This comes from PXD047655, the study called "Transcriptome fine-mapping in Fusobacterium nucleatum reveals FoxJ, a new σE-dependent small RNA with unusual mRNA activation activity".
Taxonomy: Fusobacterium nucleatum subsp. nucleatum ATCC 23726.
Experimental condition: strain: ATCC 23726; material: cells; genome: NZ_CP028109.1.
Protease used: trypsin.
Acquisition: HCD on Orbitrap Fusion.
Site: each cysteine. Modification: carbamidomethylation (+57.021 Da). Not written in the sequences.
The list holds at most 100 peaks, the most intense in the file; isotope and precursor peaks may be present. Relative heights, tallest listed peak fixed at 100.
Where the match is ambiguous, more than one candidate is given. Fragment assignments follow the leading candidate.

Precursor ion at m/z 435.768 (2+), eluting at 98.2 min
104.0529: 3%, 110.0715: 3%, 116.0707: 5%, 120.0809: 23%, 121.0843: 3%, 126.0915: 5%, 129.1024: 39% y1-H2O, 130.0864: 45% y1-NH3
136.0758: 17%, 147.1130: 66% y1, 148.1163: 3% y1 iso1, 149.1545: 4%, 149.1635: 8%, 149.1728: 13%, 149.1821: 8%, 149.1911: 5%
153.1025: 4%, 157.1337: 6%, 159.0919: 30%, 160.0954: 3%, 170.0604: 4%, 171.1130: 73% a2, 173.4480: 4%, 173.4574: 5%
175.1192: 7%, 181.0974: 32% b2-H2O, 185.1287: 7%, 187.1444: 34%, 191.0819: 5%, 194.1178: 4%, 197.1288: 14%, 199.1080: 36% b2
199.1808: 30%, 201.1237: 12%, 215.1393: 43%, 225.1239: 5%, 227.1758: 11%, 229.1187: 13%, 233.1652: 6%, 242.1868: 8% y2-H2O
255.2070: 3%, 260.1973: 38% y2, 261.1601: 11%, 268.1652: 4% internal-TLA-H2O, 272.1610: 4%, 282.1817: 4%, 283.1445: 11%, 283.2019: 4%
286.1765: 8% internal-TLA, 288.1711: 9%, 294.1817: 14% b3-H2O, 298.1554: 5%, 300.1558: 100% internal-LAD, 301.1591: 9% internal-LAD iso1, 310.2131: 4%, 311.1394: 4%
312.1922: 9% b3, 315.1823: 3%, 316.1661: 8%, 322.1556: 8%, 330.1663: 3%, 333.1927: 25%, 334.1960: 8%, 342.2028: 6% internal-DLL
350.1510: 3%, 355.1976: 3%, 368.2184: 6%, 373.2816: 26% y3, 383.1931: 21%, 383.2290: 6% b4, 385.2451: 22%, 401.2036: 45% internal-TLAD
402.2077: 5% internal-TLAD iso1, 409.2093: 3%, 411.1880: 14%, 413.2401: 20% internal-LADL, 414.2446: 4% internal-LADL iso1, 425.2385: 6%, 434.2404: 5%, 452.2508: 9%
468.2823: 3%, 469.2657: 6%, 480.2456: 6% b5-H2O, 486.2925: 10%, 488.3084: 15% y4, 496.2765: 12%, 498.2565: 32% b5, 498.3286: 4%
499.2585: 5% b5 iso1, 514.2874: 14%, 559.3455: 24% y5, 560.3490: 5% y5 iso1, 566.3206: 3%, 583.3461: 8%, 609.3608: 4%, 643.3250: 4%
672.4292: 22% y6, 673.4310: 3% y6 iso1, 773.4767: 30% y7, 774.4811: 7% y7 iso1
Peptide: PTLADLLK (99%)
Modifications: none | Calculated monoisotopic mass: 869.5222 Da | Intensity explained: 55% | Backbone bonds with an ion: 7 of 7 | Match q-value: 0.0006 | Species: Fusobacterium nucleatum | Specificity: one end was not made by the enzyme | Order taken from the database: none